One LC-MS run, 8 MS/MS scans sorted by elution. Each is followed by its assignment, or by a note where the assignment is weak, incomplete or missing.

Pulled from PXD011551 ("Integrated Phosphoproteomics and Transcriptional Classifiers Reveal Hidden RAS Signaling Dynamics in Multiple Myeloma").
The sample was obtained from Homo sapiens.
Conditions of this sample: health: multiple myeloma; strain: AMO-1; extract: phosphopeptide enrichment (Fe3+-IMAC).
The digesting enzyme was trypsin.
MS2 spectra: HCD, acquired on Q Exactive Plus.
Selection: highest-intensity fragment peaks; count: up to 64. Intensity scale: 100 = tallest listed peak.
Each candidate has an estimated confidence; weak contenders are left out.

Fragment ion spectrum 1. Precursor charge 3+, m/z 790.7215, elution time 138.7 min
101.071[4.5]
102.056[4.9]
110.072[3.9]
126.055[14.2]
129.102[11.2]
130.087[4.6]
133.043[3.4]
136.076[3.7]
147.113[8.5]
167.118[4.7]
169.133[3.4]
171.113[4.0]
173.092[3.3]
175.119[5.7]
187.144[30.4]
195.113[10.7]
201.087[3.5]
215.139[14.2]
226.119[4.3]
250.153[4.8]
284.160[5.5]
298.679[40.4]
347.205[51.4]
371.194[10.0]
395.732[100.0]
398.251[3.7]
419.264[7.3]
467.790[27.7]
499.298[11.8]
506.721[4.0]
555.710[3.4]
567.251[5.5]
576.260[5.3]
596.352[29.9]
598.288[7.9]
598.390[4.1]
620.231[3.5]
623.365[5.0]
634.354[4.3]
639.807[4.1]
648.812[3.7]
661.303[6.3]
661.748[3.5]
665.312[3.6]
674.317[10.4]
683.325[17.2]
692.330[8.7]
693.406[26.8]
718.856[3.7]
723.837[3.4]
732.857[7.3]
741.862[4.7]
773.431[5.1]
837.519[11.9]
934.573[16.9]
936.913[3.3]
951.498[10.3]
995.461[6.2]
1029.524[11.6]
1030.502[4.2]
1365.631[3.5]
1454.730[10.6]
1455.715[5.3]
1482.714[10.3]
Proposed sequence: TLSS[Phospho]PSNRPSGETSVPPPPAVGR (0.60); alternatively TLS[Phospho]SPSNRPSGETSVPPPPAVGR (0.30)
The peaks do not settle the modification site.
Peak identities, taking the likeliest candidate: 102.06 is imm E; 167.12 is int PP-CO; 171.11 is int AV; 175.12 is y1; 187.14 is a2; 195.11 is int PP; 215.14 is b2; 250.15 is y5++; 284.16 is b3-H2O; 298.68 is y6++; 347.21 is y7++; 371.19 is b4-H3PO4; 395.73 is y8++; 499.30 is y5; 596.35 is y6; 598.29 is b12-H3PO4++; 648.81 is b13-H3PO4++; 692.33 is b14-H3PO4++; 693.41 is y7; 741.86 is b15-H3PO4++; 773.43 is y8-NH3; 951.50 is y19++; 1029.52 is y21-H3PO4++; 1482.71 is b15-H3PO4

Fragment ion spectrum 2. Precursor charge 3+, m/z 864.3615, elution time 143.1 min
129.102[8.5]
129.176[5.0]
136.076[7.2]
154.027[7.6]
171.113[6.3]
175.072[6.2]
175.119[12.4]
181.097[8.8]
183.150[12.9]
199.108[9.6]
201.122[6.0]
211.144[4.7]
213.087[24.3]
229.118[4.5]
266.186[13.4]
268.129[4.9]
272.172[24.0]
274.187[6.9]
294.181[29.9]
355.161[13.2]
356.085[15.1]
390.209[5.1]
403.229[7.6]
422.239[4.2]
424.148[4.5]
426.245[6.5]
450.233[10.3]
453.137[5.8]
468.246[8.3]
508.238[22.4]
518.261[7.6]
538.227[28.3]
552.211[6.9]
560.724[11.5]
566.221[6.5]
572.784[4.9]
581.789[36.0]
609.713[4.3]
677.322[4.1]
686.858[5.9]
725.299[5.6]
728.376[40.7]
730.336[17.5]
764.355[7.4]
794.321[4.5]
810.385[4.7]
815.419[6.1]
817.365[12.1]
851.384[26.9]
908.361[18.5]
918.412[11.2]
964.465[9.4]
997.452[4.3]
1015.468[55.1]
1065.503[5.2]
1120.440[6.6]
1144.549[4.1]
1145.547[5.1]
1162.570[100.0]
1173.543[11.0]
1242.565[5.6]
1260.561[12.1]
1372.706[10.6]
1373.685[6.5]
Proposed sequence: SRS[Phospho]LSNS[Phospho]NPDISGTPTSPDDEVR (0.45); alternatively S[Phospho]RSLSNS[Phospho]NPDISGTPTSPDDEVR (0.25); alternatively SRSLS[Phospho]NS[Phospho]NPDISGTPTSPDDEVR (0.20)
The peaks do not settle the modification site.
Peak identities, taking the likeliest candidate: 175.12 is y1; 274.19 is y2; 403.23 is y3; 426.25 is b4-H3PO4; 508.24 is y9++; 518.26 is y4; 560.72 is b10-H3PO4++; 609.71 is b10++; 725.30 is b6; 730.34 is y6; 794.32 is b7-H3PO4; 817.37 is y7; 908.36 is b8-H3PO4; 918.41 is y8; 997.45 is y9-H2O; 1015.47 is y9; 1120.44 is b10-H3PO4; 1173.54 is y11; 1242.57 is y12-H2O; 1260.56 is y12

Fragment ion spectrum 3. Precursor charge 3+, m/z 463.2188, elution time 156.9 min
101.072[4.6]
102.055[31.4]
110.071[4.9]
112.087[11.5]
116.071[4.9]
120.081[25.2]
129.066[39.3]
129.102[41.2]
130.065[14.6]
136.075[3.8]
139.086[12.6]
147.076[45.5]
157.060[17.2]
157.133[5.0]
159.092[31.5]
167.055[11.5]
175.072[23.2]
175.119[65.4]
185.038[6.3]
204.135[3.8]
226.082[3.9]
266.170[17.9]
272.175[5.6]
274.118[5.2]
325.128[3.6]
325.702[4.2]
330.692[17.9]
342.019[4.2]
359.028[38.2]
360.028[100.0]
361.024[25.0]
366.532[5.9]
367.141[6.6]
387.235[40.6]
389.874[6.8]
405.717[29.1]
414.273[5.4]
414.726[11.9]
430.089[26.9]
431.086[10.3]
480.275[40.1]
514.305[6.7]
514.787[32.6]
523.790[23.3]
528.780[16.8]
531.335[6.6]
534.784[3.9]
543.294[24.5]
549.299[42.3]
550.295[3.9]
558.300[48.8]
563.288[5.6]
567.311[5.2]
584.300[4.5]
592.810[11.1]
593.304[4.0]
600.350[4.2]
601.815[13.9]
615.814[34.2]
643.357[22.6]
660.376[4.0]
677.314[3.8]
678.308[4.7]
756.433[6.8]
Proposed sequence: SSS[Phospho]SWIESLRR (0.70); alternatively SSSS[Phospho]WIESLRR (0.25)
The peaks do not settle the modification site.
Peak identities, taking the likeliest candidate: 102.06 is imm E; 112.09 is imm R-NH3; 147.08 is a2; 157.06 is b2-H2O; 159.09 is imm W; 175.07 is b2; 175.12 is y1; 266.17 is y4++; 274.12 is int SW; 330.69 is y5++; 387.24 is y6++; 480.28 is y7++; 514.31 is y4-NH3; 514.79 is y8-H2O++; 523.79 is y8++; 531.34 is y4; 558.30 is y9-H3PO4++; 601.82 is y10-H3PO4++; 643.36 is y5-NH3; 660.38 is y5; 756.43 is y6-NH3

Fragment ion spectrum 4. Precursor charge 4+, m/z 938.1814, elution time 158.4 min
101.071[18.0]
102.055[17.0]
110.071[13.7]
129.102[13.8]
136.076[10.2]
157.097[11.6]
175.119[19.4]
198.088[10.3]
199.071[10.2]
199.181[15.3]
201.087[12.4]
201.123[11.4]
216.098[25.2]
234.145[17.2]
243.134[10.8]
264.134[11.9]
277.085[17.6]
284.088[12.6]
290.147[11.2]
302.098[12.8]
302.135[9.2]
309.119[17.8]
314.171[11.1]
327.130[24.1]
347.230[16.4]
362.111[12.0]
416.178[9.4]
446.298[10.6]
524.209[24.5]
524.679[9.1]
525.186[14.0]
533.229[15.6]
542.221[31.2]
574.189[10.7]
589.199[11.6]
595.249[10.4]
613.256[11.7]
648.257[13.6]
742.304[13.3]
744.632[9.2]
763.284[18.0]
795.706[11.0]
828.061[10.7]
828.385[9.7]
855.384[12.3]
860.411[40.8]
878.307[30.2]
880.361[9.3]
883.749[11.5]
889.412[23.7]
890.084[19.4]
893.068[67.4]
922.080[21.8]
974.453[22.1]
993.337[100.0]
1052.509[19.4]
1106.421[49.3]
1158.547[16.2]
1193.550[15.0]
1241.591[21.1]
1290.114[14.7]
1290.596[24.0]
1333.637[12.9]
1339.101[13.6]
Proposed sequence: ESQNTAEIISPPS[Phospho]PDRPPHSQTSGSC[Carbamidomethyl]YYHVISK (0.90)
Modifications: phosphorylation on S13 and carbamidomethylation on C26
Peak identities: 101.07 is imm Q; 102.06 is a1; 110.07 is imm H; 129.10 is y1-H2O; 136.08 is imm Y; 199.07 is b2-H2O; 234.15 is y2; 302.14 is int TAE; 314.17 is int AEI; 327.13 is b3-H2O; 347.23 is y3; 362.11 is int PPS[Phospho]; 416.18 is int NTAE; 446.30 is y4; 542.22 is b5-H2O; 574.19 is int PPS[Phospho]PD; 613.26 is b6-H2O; 742.30 is b7-H2O; 855.38 is b8-H2O; 893.07 is y23+++; 922.08 is y24+++; 974.45 is y17++; 1052.51 is y18++; 1158.55 is y20++; 1241.59 is y22-H3PO4++; 1290.11 is y23-H3PO4++; 1333.64 is y24-H3PO4++; 1339.10 is y23++

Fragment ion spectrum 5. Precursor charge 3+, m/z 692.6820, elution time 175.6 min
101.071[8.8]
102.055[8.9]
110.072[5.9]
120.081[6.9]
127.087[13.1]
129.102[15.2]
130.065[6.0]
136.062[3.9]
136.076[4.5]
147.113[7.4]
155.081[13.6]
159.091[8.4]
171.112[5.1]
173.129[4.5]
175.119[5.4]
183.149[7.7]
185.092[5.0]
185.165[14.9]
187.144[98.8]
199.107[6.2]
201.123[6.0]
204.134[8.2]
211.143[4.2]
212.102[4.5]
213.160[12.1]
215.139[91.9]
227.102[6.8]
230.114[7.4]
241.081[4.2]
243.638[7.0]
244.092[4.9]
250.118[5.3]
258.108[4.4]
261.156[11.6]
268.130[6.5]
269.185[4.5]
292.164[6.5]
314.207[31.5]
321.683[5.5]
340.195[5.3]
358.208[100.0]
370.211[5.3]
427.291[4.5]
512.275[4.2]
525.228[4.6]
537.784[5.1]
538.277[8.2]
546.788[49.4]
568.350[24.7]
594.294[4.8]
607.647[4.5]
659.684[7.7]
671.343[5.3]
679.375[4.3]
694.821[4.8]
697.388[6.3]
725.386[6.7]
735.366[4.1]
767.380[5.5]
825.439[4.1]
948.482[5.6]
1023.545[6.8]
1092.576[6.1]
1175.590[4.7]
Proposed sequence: TLVLSSSPTS[Phospho]PTQEPLPGGK (0.95)
Modifications: phosphorylation on S10
Peak identities: 101.07 is imm Q; 102.06 is imm E; 127.09 is int PG-CO; 129.10 is y1-H2O; 147.11 is y1; 155.08 is int PG; 171.11 is int PT-CO; 173.13 is int LS-CO; 183.15 is int PL-CO; 185.09 is int SP; 185.17 is int LV-CO; 187.14 is a2; 199.11 is int PT; 201.12 is int LS; 204.13 is y2; 211.14 is int PL; 212.10 is int PGG; 213.16 is int LV; 215.14 is b2; 227.10 is int EP; 230.11 is int TQ; 258.11 is int QE; 261.16 is y3; 314.21 is b3; 340.20 is y7-H2O++; 358.21 is y4; 427.29 is b4; 512.28 is y10++; 546.79 is y11-H3PO4++; 568.35 is y6; 679.38 is y7-H2O; 694.82 is y13++; 697.39 is y7; 825.44 is y8; 1023.55 is y10; 1092.58 is y11-H3PO4

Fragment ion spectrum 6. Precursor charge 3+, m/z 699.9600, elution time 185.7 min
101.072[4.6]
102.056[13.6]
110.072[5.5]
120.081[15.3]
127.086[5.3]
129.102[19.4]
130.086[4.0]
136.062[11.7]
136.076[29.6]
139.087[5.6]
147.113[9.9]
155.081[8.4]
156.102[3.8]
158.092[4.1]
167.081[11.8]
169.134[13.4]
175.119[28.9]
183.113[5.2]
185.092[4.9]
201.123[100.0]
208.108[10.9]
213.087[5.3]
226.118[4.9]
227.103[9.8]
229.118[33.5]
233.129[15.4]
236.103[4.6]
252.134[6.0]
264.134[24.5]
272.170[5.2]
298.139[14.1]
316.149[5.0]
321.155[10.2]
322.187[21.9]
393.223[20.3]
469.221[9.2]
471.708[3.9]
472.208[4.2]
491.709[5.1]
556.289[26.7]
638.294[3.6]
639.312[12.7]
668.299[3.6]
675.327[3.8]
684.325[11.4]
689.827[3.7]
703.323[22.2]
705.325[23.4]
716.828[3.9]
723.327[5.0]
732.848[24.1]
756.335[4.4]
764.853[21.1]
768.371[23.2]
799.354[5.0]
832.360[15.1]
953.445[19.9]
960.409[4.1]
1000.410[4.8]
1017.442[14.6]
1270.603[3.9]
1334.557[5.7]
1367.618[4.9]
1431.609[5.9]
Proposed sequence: DLSSS[Phospho]PPGPYGQEM[Oxidation]YAFR (0.95)
Modifications: phosphorylation on S5 and oxidation on M14
Peak identities: 101.07 is imm Q; 102.06 is imm E; 120.08 is imm F; 127.09 is int PG-CO; 136.08 is imm Y; 155.08 is int PG; 158.09 is y1-NH3; 175.12 is y1; 201.12 is a2; 229.12 is b2; 252.13 is int PPG; 298.14 is b3-H2O; 316.15 is b3; 322.19 is y2; 393.22 is y3; 471.71 is y7-H2O++; 472.21 is b5-H3PO4; 556.29 is y4; 703.32 is y5; 723.33 is b8-H3PO4; 732.85 is y13-CH4SO++; 756.34 is y13-NH3++; 764.85 is y13++; 799.35 is y14-H3PO4++; 832.36 is y6; 953.45 is y8-CH4SO; 960.41 is y7; 1000.41 is y8-NH3; 1017.44 is y8; 1334.56 is y11; 1431.61 is y12

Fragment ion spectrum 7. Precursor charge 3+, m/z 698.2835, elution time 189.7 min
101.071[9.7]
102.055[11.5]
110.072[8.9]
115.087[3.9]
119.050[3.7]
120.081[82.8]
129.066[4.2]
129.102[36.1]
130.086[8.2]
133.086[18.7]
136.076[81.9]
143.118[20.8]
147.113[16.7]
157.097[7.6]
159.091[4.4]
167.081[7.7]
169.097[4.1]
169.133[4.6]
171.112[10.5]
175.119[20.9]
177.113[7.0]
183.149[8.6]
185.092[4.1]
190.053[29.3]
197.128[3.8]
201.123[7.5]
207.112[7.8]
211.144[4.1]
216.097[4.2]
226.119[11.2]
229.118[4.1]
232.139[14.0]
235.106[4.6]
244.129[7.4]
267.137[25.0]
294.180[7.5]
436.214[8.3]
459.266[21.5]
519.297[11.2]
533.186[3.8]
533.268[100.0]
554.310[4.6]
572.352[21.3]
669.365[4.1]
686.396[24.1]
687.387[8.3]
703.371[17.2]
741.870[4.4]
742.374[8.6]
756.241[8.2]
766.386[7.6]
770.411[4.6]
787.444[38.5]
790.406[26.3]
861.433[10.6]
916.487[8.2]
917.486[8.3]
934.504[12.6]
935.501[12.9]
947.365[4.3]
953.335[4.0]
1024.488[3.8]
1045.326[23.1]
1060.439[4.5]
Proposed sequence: S[Phospho]SSMSS[Phospho]LTGAYASGIPSSSR (0.10); alternatively S[Phospho]SSMS[Phospho]SLTGAYASGIPSSSR (0.10); alternatively S[Phospho]S[Phospho]SMSSLTGAYASGIPSSSR (0.05); alternatively S[Phospho]SS[Phospho]MSSLTGAYASGIPSSSR (0.05)
The peaks do not settle the modification site.
Peak identities, taking the likeliest candidate: 136.08 is imm Y; 175.12 is y1; 216.10 is int ASG; 267.14 is y5++; 436.21 is y4; 533.27 is y5; 703.37 is y7; 790.41 is y8; 861.43 is y9

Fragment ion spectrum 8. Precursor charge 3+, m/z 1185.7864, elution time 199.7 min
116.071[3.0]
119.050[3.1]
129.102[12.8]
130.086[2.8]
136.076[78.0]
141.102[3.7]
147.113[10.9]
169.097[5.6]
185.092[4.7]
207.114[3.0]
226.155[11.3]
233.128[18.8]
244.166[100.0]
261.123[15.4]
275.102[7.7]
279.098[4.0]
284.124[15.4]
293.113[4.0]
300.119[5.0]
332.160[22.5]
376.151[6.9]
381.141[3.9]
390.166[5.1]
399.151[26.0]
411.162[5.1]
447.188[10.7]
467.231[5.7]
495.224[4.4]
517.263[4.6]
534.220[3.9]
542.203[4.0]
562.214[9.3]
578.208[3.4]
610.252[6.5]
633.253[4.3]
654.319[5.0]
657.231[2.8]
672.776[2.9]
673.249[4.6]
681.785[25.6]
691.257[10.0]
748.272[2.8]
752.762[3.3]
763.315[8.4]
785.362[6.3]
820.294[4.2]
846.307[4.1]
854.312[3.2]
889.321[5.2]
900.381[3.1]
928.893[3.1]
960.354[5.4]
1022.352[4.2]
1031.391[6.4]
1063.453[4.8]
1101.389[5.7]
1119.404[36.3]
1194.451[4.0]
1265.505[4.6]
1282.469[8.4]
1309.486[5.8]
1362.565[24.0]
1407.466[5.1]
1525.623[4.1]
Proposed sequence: [Acetyl]-SYPADDYES[Phospho]EAAYDPYAYPSDYDMHTGDPK (0.65); alternatively [Acetyl]-SYPADDYESEAAY[Phospho]DPYAYPSDYDMHTGDPK (0.25); alternatively [Acetyl]-SYPADDY[Phospho]ESEAAYDPYAYPSDYDMHTGDPK (0.05)
The peaks do not settle the modification site.
Peak identities, taking the likeliest candidate: 129.10 is y1-H2O; 130.09 is y1-NH3; 136.08 is imm Y; 141.10 is int PA-CO; 147.11 is y1; 169.10 is int PA; 185.09 is int PS; 226.16 is y2-H2O; 233.13 is int YP-CO; 244.17 is y2; 261.12 is int YP; 275.10 is b2-H2O; 279.10 is int DY; 284.12 is int PAD; 293.11 is b2; 300.12 is int PSD; 332.16 is int YPA; 376.15 is int YDP; 390.17 is b3; 399.15 is int PADD; 411.16 is int HTGD; 447.19 is int YPAD; 495.22 is int PYAY; 517.26 is y5; 562.21 is int PADDY; 578.21 is int PSDYD; 633.25 is y11++; 654.32 is y6; 672.78 is y12-H2O++; 673.25 is b6-H2O; 681.79 is y12++; 691.26 is b6; 763.32 is y13++; 785.36 is y7; 854.31 is b7; 900.38 is y8; 928.89 is y16++; 1063.45 is y9; 1265.51 is y11; 1362.57 is y12; 1525.62 is y13